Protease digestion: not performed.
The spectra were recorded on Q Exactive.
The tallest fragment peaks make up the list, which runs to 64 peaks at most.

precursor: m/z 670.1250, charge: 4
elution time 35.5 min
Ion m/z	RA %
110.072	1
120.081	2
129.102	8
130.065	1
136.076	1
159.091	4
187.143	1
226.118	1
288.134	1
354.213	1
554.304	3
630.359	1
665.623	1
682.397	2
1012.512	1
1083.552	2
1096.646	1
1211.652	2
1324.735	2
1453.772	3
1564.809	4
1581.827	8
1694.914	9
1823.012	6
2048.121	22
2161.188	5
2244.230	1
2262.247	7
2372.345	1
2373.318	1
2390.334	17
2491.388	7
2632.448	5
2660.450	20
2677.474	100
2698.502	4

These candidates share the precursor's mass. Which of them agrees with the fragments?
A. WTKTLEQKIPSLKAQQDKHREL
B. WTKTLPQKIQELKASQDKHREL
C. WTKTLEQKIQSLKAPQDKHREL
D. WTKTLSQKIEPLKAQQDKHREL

Option B, WTKTLPQKIQELKASQDKHREL. Matched b and y ions stand at 9 for A, 18 for B, 9 for C and 9 for D.

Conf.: 99%
Assignments:
| m/z | ion |
|---|---|
| 554.304 | y4 |
| 682.397 | y5 |
| 1012.512 | y8 |
| 1083.552 | y9 |
| 1211.652 | y10 |
| 1324.735 | y11 |
| 1453.772 | y12 |
| 1581.827 | y13 |
| 1694.914 | y14 |
| 1823.012 | y15 |
| 2048.121 | y17 |
| 2161.188 | y18 |
| 2262.247 | y19 |
| 2390.334 | y20 |
| 2491.388 | y21 |
| 288.134 | b2 |
| 630.359 | b5 |
| 1096.646 | b9 |
| 1564.809 | y13-NH3 |
| 2372.345 | y20-H2O |
| 2373.318 | y20-NH3 |
| 665.623 | p-H2O++++ |
| 2677.474 | p |
| 226.118 | internal PQ |
| 354.213 | internal PQK |
| 110.072 | imm(H) |
| 159.091 | imm(W) |